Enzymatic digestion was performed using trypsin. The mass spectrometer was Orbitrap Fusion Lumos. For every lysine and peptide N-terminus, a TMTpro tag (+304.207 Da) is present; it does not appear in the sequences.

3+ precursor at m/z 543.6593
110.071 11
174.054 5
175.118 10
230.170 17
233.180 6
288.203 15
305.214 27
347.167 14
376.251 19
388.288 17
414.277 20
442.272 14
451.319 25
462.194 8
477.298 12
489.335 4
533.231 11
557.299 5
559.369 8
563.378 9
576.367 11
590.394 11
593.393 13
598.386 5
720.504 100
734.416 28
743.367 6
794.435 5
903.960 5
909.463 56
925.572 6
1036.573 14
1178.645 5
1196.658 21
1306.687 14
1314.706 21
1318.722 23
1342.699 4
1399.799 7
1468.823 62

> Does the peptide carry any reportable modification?
Yes (dioxidation on W4).

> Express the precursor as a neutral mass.
Result 1627.956 Da; calc: (m/z − 1.00728) × 3.

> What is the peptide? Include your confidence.
ATVW(+31.99)DLRK
Posterior probability: 0.90
Competing matches: -

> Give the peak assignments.
451.319 y1, 720.504 y3, 376.251 b1, 477.298 b2, 576.367 b3, 794.435 b4, 909.463 b5, 1178.645 b7, 590.394 y2-NH3, 1036.573 y5-NH3, 305.214 whole tag